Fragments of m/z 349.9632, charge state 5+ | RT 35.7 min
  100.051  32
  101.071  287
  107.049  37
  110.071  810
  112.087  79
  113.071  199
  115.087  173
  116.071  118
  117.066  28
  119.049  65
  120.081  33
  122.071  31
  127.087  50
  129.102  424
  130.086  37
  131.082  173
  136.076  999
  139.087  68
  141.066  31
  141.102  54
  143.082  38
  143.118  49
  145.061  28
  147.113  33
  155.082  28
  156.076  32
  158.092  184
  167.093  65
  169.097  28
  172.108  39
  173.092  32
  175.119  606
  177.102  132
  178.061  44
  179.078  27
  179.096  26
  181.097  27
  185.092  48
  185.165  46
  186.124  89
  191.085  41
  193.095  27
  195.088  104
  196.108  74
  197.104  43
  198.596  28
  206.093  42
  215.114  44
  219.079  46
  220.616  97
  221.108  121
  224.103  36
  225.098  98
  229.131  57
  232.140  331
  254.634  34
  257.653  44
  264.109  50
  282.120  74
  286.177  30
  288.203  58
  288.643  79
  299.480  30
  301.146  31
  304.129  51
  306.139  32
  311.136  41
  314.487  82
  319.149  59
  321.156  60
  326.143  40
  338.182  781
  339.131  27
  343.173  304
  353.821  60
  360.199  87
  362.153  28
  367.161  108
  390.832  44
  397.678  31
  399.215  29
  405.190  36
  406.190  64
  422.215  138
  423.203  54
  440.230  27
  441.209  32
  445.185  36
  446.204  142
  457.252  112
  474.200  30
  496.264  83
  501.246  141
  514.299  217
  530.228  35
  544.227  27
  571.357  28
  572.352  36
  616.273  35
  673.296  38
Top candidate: SGHSGYHHSHTTPQGR, 90%
Modified residues: none | Chemical formula: C72H104N28O24 | Theoretical neutral mass: 1744.7778 Da | Explained intensity: 42% | Cleavages seen: 7 of 15 | Source protein: Filaggrin (FLG, P20930) | Organism: Homo sapiens | Precursor neutral mass: 1744.780 Da
Fragment ions: 136.076 = Y immonium, 110.071 = H immonium, 175.119 = y(1), 232.140 = y(2), 343.173 = y(3)-NH3, 101.071 = Q immonium, 158.092 = y(1)-NH3, 457.252 = y(4), 220.616 = y(4)-NH3 2+, 360.199 = y(3), 112.087 = R-NH3 immonium, 282.120 = b(3), 229.131 = y(4) 2+, 264.109 = b(3)-H2O, 215.114 = y(2)-NH3, 445.185 = HSGY internal, 145.061 = b(2), 117.066 = a(2), 544.227 = b(10) 2+, 440.230 = y(4)-NH3

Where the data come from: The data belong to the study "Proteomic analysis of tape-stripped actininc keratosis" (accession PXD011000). Organism: Homo sapiens. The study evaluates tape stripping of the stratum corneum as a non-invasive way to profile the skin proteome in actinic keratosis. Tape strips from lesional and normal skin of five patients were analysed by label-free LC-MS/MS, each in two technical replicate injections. The sample: material: skin stratum corneum (tape strip); clinical group: actinic keratosis lesion. The peptides result from digestion with trypsin. The spectra come from Q Exactive, and fragmentation was by HCD.